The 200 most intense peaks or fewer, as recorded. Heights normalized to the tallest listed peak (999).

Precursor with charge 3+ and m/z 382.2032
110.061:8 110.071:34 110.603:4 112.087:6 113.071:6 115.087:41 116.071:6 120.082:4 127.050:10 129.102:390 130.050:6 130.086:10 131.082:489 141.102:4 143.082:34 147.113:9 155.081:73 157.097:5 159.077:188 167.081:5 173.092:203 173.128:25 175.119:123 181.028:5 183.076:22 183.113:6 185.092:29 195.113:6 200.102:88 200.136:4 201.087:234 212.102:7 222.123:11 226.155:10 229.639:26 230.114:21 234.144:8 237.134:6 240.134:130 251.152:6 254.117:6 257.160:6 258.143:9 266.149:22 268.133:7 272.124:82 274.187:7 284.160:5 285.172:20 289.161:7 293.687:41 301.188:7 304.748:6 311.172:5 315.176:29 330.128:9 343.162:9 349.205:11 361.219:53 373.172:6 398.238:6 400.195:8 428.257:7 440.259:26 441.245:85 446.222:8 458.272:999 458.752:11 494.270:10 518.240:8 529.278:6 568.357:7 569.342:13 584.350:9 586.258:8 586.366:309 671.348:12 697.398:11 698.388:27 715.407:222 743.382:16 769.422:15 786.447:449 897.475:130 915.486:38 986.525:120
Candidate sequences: {"SAAEAEKPSVR": 0.99}
Molecular formula: C47H81N15O18
Mass error: -0.5 ppm
Explained intensity: 83%
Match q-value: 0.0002
Species: Apis mellifera
Residues the ladder does not order: S1-A2
What each peak is:
112.087,immonium R-NH3
115.087,int(AA-CO)
131.082,a_2
143.082,int(AA)
157.097,int(PS-CO)
159.077,b_2
167.081,int(PS-H2O)
173.092,int(AE-CO)
175.119,y_1
183.076,int(AE-H2O)
185.092,int(PS)
201.087,int(AE)
212.102,b_3-H2O
226.155,int(KP)
229.639,y_4^2
230.114,b_3
240.134,int(EK-H2O)
257.160,y_2-NH3
258.143,int(EK)
266.149,int(PSV-H2O)
272.124,int(AAE)
274.187,y_2
284.160,int(PSV)
285.172,y_5-NH3^2
293.687,y_5^2
330.128,int(EAE)
343.162,int(AAEA)
349.205,y_6-H2O^2
361.219,y_3
440.259,y_4-H2O
441.245,y_4-NH3
458.272,y_4
568.357,y_5-H2O
569.342,y_5-NH3
586.366,y_5
697.398,y_6-H2O
698.388,y_6-NH3
715.407,y_6
769.422,y_7-NH3
786.447,y_7
897.475,y_8-H2O
915.486,y_8
986.525,y_9

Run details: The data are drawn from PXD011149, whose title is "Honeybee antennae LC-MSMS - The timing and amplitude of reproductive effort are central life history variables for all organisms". organism=Apis mellifera. Protease used: trypsin. Source instrument: Q Exactive.